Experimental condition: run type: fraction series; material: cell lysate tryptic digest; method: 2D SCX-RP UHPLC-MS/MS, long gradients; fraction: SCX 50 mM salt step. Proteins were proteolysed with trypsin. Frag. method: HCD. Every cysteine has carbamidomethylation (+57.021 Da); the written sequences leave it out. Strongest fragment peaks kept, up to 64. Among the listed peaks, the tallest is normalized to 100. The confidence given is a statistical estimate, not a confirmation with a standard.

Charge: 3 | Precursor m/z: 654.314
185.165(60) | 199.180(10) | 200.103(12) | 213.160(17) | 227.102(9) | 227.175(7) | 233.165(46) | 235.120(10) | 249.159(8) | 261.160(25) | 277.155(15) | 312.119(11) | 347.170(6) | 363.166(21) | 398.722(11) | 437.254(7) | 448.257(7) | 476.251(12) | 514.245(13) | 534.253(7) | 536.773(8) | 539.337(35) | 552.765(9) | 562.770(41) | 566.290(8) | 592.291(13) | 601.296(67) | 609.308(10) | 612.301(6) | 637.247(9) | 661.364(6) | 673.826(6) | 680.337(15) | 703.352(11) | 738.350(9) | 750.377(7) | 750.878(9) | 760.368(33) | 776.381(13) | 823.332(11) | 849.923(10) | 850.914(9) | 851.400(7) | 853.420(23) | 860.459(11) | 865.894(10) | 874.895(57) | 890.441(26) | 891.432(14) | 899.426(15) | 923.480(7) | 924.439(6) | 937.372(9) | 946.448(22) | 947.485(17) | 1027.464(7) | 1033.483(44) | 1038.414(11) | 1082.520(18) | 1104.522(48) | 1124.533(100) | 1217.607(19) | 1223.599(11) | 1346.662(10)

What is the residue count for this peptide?
Number of residues: 17.

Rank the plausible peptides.
  LVGSQ[Deamidated]EELASWGHEYVR, high, 90%

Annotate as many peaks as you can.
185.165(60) a2 | 199.180(10) ? | 200.103(12) ? | 213.160(17) b2 | 227.102(9) ? | 227.175(7) ? | 233.165(46) ? | 235.120(10) ? | 249.159(8) ? | 261.160(25) ? | 277.155(15) ? | 312.119(11) ? | 347.170(6) ? | 363.166(21) ? | 398.722(11) ? | 437.254(7) y3 | 448.257(7) ? | 476.251(12) ? | 514.245(13) ? | 534.253(7) ? | 536.773(8) ? | 539.337(35) ? | 552.765(9) y9²⁺ | 562.770(41) ? | 566.290(8) y4 | 592.291(13) ? | 601.296(67) ? | 609.308(10) y10²⁺ | 612.301(6) ? | 637.247(9) ? | 661.364(6) ? | 673.826(6) y11²⁺ | 680.337(15) ? | 703.352(11) y5 | 738.350(9) y12²⁺ | 750.377(7) ? | 750.878(9) ? | 760.368(33) y6 | 776.381(13) ? | 823.332(11) ? | 849.923(10) ? | 850.914(9) ? | 851.400(7) ? | 853.420(23) ? | 860.459(11) ? | 865.894(10) y15-H2O²⁺ | 874.895(57) y15²⁺ | 890.441(26) ? | 891.432(14) ? | 899.426(15) ? | 923.480(7) ? | 924.439(6) y16²⁺ | 937.372(9) ? | 946.448(22) y7 | 947.485(17) ? | 1027.464(7) ? | 1033.483(44) y8 | 1038.414(11) ? | 1082.520(18) ? | 1104.522(48) y9 | 1124.533(100) ? | 1217.607(19) y10 | 1223.599(11) ? | 1346.662(10) y11

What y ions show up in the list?
y3, y4, y5, y6, y7, y8, y9, y10, y11, y12, y15 and y16.

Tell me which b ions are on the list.
b2.

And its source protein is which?
26S proteasome non-ATPase regulatory subunit 2 (PSMD2, Q13200), residues 144 to 160.